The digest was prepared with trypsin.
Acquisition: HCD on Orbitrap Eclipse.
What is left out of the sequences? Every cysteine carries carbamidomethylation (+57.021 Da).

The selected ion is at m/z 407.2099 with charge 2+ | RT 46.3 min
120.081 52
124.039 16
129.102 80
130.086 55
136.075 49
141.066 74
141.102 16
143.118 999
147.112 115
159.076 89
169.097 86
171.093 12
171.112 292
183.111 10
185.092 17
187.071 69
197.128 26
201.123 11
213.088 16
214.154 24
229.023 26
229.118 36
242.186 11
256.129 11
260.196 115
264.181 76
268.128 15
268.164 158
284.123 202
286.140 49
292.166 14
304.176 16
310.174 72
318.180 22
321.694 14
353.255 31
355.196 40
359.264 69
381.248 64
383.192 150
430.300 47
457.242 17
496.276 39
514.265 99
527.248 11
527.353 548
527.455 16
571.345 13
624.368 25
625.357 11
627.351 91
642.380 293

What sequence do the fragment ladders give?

Converting the precursor at m/z 407.2099 (2+) to neutral mass gives 812.405 Da.

y series, C-terminal residue first, counted from water plus a proton (19.018):
y1 147.112: +128.094 = K
y2 310.174: +163.062 = Y
y3 457.242: +147.068 = F
y4 514.265: +57.023 = G
y5 627.351: +113.086 = L/I
MH+ minus the last y ion: 186.06 = a gap, perhaps W, or A + D, or E + G

These singly charged ions give only part of the sequence: [186.06 Da]LGFYK. Read L as L or I.

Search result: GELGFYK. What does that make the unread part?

Gap 186.06 -> GE (186.064)
Peptide mass: 812.407 Da (calculated).

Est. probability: 99%
Fragment matches: immonium F = 120.081, y1-H2O = 129.102, y1-NH3 = 130.086, immonium Y = 136.075, y1 = 147.112, a2 = 159.076, b2 = 187.071, y2-H2O = 292.166, y2 = 310.174, y3 = 457.242, y4 = 514.265, y5 = 627.351